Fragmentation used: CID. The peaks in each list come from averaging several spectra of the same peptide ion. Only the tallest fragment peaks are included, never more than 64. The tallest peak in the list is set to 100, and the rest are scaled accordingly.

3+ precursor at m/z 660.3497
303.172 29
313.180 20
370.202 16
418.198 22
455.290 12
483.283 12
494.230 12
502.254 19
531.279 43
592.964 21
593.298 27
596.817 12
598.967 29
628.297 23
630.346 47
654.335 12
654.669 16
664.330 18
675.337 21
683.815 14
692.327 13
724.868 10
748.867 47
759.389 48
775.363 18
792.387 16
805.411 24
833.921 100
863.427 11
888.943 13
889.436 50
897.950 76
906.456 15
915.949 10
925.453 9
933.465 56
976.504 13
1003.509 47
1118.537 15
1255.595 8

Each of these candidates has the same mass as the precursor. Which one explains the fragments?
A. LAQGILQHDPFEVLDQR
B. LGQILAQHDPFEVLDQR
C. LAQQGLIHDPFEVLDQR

Final answer: A, LAQGILQHDPFEVLDQR.

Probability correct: 0.99
What each peak is:
303.172 → y2
418.198 → y3
531.279 → y4
630.346 → y5
759.389 → y6
906.456 → y7
1003.509 → y8
502.254 → y8^2
1118.537 → y9
1255.595 → y10
628.297 → y10^2
692.327 → y11^2
748.867 → y12^2
805.411 → y13^2
833.921 → y14^2
897.950 → y15^2
598.967 → y15^3
933.465 → y16^2
313.180 → b3
370.202 → b4
483.283 → b5
976.504 → b9
675.337 → b12^2
724.868 → b13^2
889.436 → y7-NH3
683.815 → y11-NH3^2
888.943 → y15-H2O^2
455.290 → a5
654.335 → prec-H2O^3
654.669 → prec-NH3^3
494.230 → LQHD internal